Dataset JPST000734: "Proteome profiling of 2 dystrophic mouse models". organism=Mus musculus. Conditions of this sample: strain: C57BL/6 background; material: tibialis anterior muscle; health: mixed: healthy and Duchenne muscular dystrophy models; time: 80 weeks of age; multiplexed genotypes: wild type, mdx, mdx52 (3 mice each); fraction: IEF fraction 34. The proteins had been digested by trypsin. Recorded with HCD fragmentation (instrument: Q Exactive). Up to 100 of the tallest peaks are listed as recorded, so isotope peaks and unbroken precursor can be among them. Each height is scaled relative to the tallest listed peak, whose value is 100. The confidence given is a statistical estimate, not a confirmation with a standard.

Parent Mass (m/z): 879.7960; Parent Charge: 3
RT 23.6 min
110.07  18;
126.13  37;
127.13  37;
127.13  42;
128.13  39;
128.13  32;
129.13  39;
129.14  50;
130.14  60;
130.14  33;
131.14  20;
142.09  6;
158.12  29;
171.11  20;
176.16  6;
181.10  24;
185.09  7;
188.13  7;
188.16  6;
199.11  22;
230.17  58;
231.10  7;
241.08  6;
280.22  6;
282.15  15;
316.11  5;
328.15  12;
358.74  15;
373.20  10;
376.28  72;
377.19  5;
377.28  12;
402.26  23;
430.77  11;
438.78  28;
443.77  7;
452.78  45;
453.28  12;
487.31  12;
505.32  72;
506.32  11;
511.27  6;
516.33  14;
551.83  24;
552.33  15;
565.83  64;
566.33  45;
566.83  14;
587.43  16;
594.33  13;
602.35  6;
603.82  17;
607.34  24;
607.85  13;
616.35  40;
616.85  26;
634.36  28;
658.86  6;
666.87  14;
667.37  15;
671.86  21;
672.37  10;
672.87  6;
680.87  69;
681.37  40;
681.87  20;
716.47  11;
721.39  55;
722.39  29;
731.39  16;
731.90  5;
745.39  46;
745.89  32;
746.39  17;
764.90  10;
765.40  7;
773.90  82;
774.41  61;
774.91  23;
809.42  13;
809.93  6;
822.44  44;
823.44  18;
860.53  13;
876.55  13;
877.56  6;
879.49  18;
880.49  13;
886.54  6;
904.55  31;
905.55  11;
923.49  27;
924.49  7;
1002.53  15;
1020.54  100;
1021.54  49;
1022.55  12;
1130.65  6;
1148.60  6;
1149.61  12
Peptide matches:
1. [TMT6plex]-K[TMT6plex]ESTPETEEGAPTTSEEK[TMT6plex] (0.99)
Calculated mass: 2636.3637 Da
Precursor error: +0.9 ppm
Bonds covered: 16 of 17
Source protein: Small muscular protein (Smpx, Q9DC77)
Location: 34-51
Organism: Mus musculus
Measured neutral mass: 2636.366 Da
Fragment assignments:
| m/z | ion |
|---|---|
| 376.28 | y1 |
| 505.32 | y2 |
| 634.36 | y3 |
| 721.39 | y4 |
| 822.44 | y5 |
| 923.49 | y6 |
| 1020.54 | y7 |
| 1148.60 | y9 |
| 587.43 | b1 |
| 716.47 | b2 |
| 358.74 | b2++ |
| 402.26 | b3++ |
| 904.55 | b4 |
| 452.78 | b4++ |
| 1130.65 | b6 |
| 565.83 | b6++ |
| 616.35 | b7++ |
| 680.87 | b8++ |
| 745.39 | b9++ |
| 773.90 | b10++ |
| 809.42 | b11++ |
| 487.31 | y2-H2O |
| 886.54 | b4-H2O |
| 443.77 | b4-H2O++ |
| 607.34 | b7-H2O++ |
| 671.86 | b8-H2O++ |
| 764.90 | b10-H2O++ |
| 876.55 | a4 |
| 171.11 | int(TP-CO) |
| 181.10 | int(TP-H2O) |
| 199.11 | int(TP) |
| 231.10 | int(ET) |
| 316.11 | int(EEG) |
| 328.15 | int(TPE) |
| 230.17 | intact tag |
| 126.13 | reporter ion |
| 127.13 | reporter ion |
| 127.13 | reporter ion |
| 128.13 | reporter ion |
| 128.13 | reporter ion |
| 129.13 | reporter ion |
| 129.14 | reporter ion |
| 130.14 | reporter ion |
| 130.14 | reporter ion |
| 131.14 | reporter ion |
| 377.28 | y1 13C |
| 453.28 | b4++ 13C |
| 506.32 | y2 13C |
| 566.33 | b6++ 13C |
| 566.83 | b6++ 13C2 |
| 607.85 | b7-H2O++ 13C |
| 616.85 | b7++ 13C |
| 681.37 | b8++ 13C |
| 681.87 | b8++ 13C2 |
| 722.39 | y4 13C |
| 745.89 | b9++ 13C |
| 746.39 | b9++ 13C2 |
| 765.40 | b10-H2O++ 13C |
| 774.41 | b10++ 13C |
| 774.91 | b10++ 13C2 |
| 809.93 | b11++ 13C |
| 823.44 | y5 13C |
| 877.56 | a4 13C |
| 905.55 | b4 13C |
| 924.49 | y6 13C |
| 1021.54 | y7 13C |
| 1022.55 | y7 13C2 |